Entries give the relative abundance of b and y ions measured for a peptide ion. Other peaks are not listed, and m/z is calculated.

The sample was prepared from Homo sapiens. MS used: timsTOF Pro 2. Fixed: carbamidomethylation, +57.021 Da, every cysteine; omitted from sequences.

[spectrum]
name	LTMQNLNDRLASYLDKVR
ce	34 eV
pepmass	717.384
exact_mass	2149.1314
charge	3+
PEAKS
397.232 | 21 (y6²⁺)
402.282 | 48 (y3)
474.238 | 45 (b4)
517.309 | 38 (y4)
588.281 | 40 (b5)
610.859 | 57 (y10²⁺)
630.393 | 39 (y5)
635.832 | 45 (b11²⁺)
668.373 | 36 (y11²⁺)
679.348 | 34 (b12²⁺)
701.365 | 20 (b6)
725.394 | 42 (y12²⁺)
781.936 | 25 (y13²⁺)
793.457 | 24 (y6)
838.958 | 100 (y14²⁺)
880.489 | 26 (y7)
902.987 | 34 (y15²⁺)
930.435 | 23 (b8)
951.526 | 15 (y8)
968.507 | 54 (y16²⁺)
1019.031 | 37 (y17²⁺)
1270.657 | 44 (b11)

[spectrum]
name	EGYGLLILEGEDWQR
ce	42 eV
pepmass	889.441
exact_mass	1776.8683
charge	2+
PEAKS
489.257 | 11 (y3)
520.240 | 42 (b5)
604.284 | 55 (y4)
633.324 | 58 (b6)
733.326 | 49 (y5)
746.408 | 28 (b7)
790.348 | 42 (y6)
859.492 | 42 (b8)
919.390 | 30 (y7)
988.535 | 100 (b9)
1032.474 | 30 (y8)
1145.559 | 42 (y9)
1258.643 | 35 (y10)
1428.748 | 29 (y12)
1603.764 | 39 (b14)

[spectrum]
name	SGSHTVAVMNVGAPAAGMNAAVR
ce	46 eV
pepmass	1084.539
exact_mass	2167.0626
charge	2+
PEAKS
369.152 | 43 (b4)
569.268 | 45 (b6)
640.305 | 19 (b7)
718.366 | 27 (y7)
739.373 | 51 (b8)
870.414 | 33 (b9)
957.493 | 81 (y10)
1083.525 | 60 (b11)
1085.552 | 100 (y12)
1429.704 | 85 (y15)
1599.809 | 72 (y17)